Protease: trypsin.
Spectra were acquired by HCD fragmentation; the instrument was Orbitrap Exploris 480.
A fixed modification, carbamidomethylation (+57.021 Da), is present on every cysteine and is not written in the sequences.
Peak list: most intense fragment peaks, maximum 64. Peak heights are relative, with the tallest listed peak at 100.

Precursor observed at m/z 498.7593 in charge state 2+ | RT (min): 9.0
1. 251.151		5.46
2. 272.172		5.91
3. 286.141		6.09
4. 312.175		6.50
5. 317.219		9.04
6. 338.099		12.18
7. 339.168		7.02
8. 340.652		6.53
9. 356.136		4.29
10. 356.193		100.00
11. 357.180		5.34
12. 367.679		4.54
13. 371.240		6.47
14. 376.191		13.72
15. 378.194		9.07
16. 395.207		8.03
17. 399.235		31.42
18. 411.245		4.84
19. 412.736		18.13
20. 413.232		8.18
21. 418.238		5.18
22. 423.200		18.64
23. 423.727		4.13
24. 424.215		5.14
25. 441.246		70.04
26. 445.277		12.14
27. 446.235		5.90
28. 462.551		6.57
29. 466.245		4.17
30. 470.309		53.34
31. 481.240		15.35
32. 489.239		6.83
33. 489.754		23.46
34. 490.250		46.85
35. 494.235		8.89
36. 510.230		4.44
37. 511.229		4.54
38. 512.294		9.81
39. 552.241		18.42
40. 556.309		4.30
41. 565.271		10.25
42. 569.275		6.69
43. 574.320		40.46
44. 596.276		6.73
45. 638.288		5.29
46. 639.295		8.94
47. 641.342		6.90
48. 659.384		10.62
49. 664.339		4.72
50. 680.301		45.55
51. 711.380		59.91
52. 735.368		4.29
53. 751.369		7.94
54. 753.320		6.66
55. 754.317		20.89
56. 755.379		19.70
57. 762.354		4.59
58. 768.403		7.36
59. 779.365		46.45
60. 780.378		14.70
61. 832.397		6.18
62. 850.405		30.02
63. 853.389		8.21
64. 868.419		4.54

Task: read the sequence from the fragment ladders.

The precursor ion (m/z 498.7593, charge 2+) has a neutral mass of 995.504 Da.

y ladder, read from the C-terminal end, beginning with water plus a proton (19.018):
y 317.219: +298.201 = a stretch of undetermined residues
y 445.277: +128.058 = Q
y 574.320: +129.043 = E
y 711.380: +137.060 = H
From the end of the y ladder to the whole peptide (MH+): 285.13 = a gap (could be E + R, or V + W, in either order)

b ions: N-terminus first, starting mass one proton (1.007):
b 286.141: +285.134 = a gap (could be E + R, or V + W, in either order)
b 423.200: +137.059 = H
b 552.241: +129.041 = E
b 680.301: +128.060 = Q
b 779.365: +99.064 = V
b 850.405: +71.040 = A
Interval from the last b ion to the full peptide (MH+ less H2O): 128.10 = K

Sequence with mass gaps: [gap 285.134]HEQVAK.

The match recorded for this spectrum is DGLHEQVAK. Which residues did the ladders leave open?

DGL accounts for the 285.134 gap (calc. 285.132).
Total: 995.504 Da calculated, 995.504 Da from the precursor.

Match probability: 0.99
Fragment matches: internal-LH (251.151); b3 (286.141); y3 (317.219); b6(2+) (340.652); y6(2+) (356.193); a4 (395.207); y7(2+) (412.736); b4 (423.200); y8(2+) (441.246); y4 (445.277); precursor-H2O(2+) (489.754); precursor-NH3(2+) (490.250); internal-HEQV (494.235); b5 (552.241); y5-H2O (556.309); y5 (574.320); b6 (680.301); y6 (711.380); b7 (779.365); b8-H2O (832.397); b8 (850.405)
Further peaks fit a co-eluting peptide: AAVDQGYDR (2+), giving b4 (357.180); y4 (510.230); y5 (638.288); y6 (753.320)